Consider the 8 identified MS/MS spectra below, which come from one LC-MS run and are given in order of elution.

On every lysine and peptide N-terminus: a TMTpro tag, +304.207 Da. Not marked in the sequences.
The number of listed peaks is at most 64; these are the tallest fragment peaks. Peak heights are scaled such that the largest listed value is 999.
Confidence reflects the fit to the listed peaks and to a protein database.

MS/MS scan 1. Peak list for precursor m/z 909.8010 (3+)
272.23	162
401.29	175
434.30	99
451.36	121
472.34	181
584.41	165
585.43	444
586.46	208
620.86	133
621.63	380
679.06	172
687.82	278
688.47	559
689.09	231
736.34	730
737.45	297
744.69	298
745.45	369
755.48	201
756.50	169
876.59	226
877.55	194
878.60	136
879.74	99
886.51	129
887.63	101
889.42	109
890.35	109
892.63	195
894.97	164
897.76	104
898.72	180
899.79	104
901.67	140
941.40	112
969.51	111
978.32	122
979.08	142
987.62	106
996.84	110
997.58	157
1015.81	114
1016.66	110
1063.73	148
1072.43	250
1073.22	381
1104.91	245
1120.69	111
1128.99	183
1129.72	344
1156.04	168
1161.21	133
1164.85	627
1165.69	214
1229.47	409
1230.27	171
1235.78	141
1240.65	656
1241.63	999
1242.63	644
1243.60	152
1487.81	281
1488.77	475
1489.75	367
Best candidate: ESNTPAPSTQGLPDSWGIIAEPR
Posterior probability: 90%
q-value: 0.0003
Order not shown by the fragments: S2-T4, P5-G11, P13-W16, P22-R23
Marked peaks:
272.23	y2
401.29	y3
472.34	y4
585.43	y5
755.48	y7
1240.65	y11
620.86	y11^2
996.84	y19^2
434.30	b1
736.34	b4
687.82	b11^2
1487.81	b12
744.69	b12^2
1015.81	b17^2
886.51	b6-18
679.06	b11-18^2
586.46	y5 M+1

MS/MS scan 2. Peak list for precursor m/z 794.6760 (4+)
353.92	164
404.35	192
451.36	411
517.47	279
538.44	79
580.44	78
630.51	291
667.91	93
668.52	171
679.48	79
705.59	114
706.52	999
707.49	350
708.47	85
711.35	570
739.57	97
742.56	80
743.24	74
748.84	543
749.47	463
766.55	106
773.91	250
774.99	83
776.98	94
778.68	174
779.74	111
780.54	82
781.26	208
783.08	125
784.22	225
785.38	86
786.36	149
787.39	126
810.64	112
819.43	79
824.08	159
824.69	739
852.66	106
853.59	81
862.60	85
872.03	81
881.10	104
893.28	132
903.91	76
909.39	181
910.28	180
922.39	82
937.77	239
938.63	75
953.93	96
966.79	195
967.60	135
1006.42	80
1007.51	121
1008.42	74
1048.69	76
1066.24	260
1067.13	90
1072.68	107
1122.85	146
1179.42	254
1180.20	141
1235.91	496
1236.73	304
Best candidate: NGPGFHNDIDSNSTIQEILIPASK
Posterior probability: 90%
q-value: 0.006
Order not shown by the fragments: N1-G4, F5-T14, Q16-L19, P21-A22
Marked peaks:
451.36	y1
538.44	y2
706.52	y4
353.92	y4^2
819.43	y5
630.51	b4
881.10	b14^2
937.77	b15^2
1179.42	b19^2
1235.91	b20^2
872.03	b14-18^2
1122.85	b18^2 or y18-18^2
707.49	y4 M+1

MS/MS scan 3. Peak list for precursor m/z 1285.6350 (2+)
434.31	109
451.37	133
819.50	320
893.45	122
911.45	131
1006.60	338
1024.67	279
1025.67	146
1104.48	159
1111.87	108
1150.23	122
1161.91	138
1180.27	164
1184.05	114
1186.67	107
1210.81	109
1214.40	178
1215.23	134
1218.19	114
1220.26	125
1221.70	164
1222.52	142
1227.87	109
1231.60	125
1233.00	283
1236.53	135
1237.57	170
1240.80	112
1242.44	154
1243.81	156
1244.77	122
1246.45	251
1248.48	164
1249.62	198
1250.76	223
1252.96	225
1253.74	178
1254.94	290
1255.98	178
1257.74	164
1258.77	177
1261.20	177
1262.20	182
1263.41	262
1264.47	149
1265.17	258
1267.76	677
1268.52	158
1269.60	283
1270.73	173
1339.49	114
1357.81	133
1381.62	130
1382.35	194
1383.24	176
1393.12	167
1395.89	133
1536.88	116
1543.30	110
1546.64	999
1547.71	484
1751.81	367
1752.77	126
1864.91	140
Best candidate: EVFGSSLPSNWQDISLEDSR
Posterior probability: 90%
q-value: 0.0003
Order not shown by the fragments: V2-S6, P8-N10, W11-D13, S15-R20
Marked peaks:
819.50	y7
1248.48	y10
1546.64	y13
434.31	b1
911.45	b6
1024.67	b7
1751.81	b13
1864.91	b14
1231.60	y10-17
893.45	b6-18
1006.60	b7-18
1025.67	b7 M+1
1547.71	y13 M+1
1752.77	b13 M+1

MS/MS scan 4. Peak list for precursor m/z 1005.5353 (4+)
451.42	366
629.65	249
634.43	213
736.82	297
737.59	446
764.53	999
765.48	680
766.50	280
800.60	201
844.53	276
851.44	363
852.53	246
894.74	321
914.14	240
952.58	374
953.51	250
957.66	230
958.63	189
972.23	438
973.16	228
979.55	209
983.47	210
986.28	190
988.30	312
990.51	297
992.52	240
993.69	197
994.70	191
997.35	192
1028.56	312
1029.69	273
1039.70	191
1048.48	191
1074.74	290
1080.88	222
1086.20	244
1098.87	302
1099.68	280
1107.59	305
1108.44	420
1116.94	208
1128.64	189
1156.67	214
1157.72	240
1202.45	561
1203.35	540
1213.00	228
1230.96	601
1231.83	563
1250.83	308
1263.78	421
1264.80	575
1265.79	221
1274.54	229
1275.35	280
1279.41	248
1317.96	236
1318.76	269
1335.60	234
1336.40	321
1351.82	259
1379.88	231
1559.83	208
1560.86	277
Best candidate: EVTPILAQTQSSGPQTSTTPQVLSPTITSPPNALPR
Posterior probability: 90%
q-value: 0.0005
Order not shown by the fragments: E1-T3, P4-I5, Q8-Q10, P14-T16, S17-T19, P20-L23, P25-I27, P30-R36
Marked peaks:
764.53	y7
851.44	y8
952.58	y9
1263.78	y12
894.74	y17^2
1202.45	y23^2
1230.96	y24^2
1274.54	y25^2
1317.96	y26^2
634.43	b3
844.53	b5
957.66	b6
1028.56	b7
1559.83	b12
972.23	b16^2
1116.94	b19^2
1335.60	b23^2
1107.59	b19-18^2
852.53	y8 M+1
953.51	y9 M+1

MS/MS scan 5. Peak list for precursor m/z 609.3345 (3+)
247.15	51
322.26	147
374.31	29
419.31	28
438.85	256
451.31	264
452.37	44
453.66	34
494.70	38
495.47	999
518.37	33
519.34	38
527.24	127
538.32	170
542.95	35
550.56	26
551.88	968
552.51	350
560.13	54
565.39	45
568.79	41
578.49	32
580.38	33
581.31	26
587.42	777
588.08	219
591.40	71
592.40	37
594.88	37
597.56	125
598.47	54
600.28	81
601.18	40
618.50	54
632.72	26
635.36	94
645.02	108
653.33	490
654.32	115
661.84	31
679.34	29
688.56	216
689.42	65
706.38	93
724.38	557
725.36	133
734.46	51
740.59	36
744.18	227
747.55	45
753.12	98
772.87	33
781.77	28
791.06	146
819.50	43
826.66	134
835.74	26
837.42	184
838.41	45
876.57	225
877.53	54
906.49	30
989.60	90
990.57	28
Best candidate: TIVEELLADSEFR
Posterior probability: 99%
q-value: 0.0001
Order not shown by the fragments: T1-I2
Marked peaks:
322.26	y2
451.31	y3
538.32	y4
653.33	y5
724.38	y6
837.42	y7
419.31	y7^2
519.34	b2
618.50	b3
747.55	b4
876.57	b5
438.85	b5^2
989.60	b6
495.47	b6^2
551.88	b7^2
587.42	b8^2
645.02	b9^2
688.56	b10^2
753.12	b11^2
826.66	b12^2
635.36	y5-18
706.38	y6-18
819.50	y7-18
744.18	b11-18^2
452.37	y3 M+1
725.36	y6 M+1
838.41	y7 M+1
877.53	b5 M+1
990.57	b6 M+1

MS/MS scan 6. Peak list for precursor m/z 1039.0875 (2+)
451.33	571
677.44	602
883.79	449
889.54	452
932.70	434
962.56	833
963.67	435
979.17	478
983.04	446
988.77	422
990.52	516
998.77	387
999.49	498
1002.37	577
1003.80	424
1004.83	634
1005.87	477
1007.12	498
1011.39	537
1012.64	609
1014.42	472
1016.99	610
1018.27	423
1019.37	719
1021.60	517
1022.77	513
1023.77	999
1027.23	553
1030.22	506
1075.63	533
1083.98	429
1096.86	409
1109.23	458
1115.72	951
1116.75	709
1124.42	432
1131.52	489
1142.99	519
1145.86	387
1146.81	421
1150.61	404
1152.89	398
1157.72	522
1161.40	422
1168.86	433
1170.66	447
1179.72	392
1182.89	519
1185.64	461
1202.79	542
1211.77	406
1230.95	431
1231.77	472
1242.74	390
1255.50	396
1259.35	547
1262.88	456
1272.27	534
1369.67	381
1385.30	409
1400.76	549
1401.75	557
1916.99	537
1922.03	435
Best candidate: ASVDVADLIGLNLVMSR
Posterior probability: 90%
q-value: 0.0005
Order not shown by the fragments: A1-D4, V5-D7, G10-R17
Marked peaks:
889.54	y8
1115.72	y10
1400.76	y13
677.44	b4
962.56	b7
1075.63	b8
1170.66	b9-18
1030.22	precursor-18^2
963.67	b7 M+1
1116.75	y10 M+1
1401.75	y13 M+1

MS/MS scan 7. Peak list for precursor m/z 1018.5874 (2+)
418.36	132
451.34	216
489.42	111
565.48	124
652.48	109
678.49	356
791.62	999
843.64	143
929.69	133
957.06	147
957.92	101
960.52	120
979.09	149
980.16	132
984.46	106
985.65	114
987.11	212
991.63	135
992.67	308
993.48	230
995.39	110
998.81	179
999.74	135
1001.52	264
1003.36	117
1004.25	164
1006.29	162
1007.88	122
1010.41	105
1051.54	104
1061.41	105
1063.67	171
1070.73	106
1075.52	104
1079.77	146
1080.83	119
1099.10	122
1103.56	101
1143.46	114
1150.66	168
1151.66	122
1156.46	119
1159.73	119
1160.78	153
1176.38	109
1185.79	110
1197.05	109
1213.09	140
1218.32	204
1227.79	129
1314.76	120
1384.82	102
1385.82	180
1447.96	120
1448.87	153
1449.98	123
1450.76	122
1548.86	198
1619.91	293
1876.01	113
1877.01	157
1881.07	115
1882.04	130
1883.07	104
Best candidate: LAYAENIALLAETALR
Posterior probability: 90%
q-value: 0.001
Order not shown by the fragments: A4-N6, L9-A11, E12-R16
Marked peaks:
1070.73	y10
1384.82	y13
418.36	b1
489.42	b2
652.48	b3
1079.77	b7
1150.66	b8
1447.96	b11
1051.54	a7
1080.83	b7 M+1
1151.66	b8 M+1

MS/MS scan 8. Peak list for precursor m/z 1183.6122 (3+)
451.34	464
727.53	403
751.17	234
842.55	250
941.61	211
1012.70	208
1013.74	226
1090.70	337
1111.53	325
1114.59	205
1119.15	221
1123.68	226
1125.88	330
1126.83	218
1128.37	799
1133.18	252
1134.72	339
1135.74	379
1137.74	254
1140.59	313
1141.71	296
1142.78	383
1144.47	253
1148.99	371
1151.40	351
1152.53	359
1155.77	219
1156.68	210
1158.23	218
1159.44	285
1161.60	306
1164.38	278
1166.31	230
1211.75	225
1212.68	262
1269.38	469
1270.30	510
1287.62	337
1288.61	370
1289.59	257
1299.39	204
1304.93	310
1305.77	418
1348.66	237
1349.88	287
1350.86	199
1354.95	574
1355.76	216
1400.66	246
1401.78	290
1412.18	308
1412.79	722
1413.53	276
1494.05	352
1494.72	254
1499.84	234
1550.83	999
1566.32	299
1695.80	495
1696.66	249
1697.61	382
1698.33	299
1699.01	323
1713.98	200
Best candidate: DVQNTFYDIVAELGAMEHAQAVDYIK
Posterior probability: 90%
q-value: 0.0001
Order not shown by the fragments: D1-D8, A11-E17, Y24-I25
Marked peaks:
451.34	y1
727.53	y3
842.55	y4
941.61	y5
1012.70	y6
1140.59	y7
1211.75	y8
1348.66	y9
1287.62	b8
1400.66	b9
1499.84	b10
1269.38	b20^2
1304.93	b21^2
1412.18	b23^2
1123.68	y7-17

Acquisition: This sample is of Homo sapiens origin. HEK293T cells were subjected to Torin1 treatment or withdrawal of single amino acids, and newly synthesized proteins were labelled with azidohomoalanine, enriched on streptavidin and quantified by TMTpro 16plex. Sample details: strain: HEK293T; material: cultured cells; extract: AHA-labelled newly synthesized proteins, streptavidin enrichment. Digestion: trypsin. Mass spectrometer: Orbitrap Fusion Lumos. Fragmentation method: CID. The fragment scans are low resolution (about ±0.5 m/z).